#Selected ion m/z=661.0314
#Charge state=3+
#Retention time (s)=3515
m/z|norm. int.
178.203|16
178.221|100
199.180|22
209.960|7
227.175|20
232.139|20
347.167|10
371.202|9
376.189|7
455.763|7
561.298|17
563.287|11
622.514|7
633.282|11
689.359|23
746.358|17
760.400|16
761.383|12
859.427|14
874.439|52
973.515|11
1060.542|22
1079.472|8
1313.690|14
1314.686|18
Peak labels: 874.44 -> y8, 689.36 -> y6, 199.18 -> a2, 1060.54 -> y10, 232.14 -> y2, 227.18 -> b2, 1314.69 -> y13 isotope, 561.30 -> y5, 760.40 -> y7, 1313.69 -> y13, 973.52 -> y9, 347.17 -> y3, 371.20 -> K[+114.0429]Q internal
Suggested sequence: LLAK[+114.0429]QPGVSVNAQTLDGR (confidence 99%)
Precursor error: -1.4 ppm; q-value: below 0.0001; Precursor neutral mass: 1980.072 Da

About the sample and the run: Taxonomy: Homo sapiens. The sample: strain: HEK293T; material: cells; genotype: mysterin wild type overexpression; extract: K-ε-GG ubiquitin remnant peptide enrichment. Peptides were produced with trypsin as the protease. Acquisition details: instrument Orbitrap Fusion Lumos, fragmentation HCD.